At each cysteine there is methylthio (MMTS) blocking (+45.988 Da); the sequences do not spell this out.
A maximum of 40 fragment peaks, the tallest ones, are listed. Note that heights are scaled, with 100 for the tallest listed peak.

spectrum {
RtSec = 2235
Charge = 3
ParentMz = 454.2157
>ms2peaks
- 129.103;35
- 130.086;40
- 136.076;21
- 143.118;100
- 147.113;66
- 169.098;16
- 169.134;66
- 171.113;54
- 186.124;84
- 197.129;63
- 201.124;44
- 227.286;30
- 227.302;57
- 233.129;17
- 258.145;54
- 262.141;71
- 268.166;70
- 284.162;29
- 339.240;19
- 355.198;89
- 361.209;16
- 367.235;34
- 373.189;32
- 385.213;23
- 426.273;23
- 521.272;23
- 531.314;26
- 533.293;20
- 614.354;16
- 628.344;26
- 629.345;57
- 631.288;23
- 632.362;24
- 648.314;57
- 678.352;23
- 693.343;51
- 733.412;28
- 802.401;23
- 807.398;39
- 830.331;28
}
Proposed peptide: VACGTNHTVAVDK
Match confidence: 99%
Runners-up: none close
Mods: only the fixed ones
Explained intensity: 34%
Cleavages seen: 9 of 12
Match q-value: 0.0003
Measured neutral mass: 1359.625 Da
Fragment ions: a2 143.118, y2 262.141, y1 147.113, b2 171.113, y1-NH3 130.086, y1-H2O 129.103, b8 830.331, y5 531.314, y6 632.362, y12++ 631.288, y10++ 521.272, y7++ 385.213, y6-H2O 614.354, y3 361.209

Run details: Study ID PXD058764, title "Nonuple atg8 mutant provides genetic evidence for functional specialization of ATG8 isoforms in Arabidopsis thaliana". Species sampled: Arabidopsis thaliana. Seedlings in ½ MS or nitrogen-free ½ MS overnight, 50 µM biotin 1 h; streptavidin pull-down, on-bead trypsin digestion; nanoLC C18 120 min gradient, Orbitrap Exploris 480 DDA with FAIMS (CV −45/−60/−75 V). Conditions of this sample: strain: Col-0; material: seedlings, 7-day-old; extract: streptavidin pull-down of biotinylated proteins, on-bead trypsin digest. enzyme=trypsin. These are HCD spectra acquired on Orbitrap Exploris 480.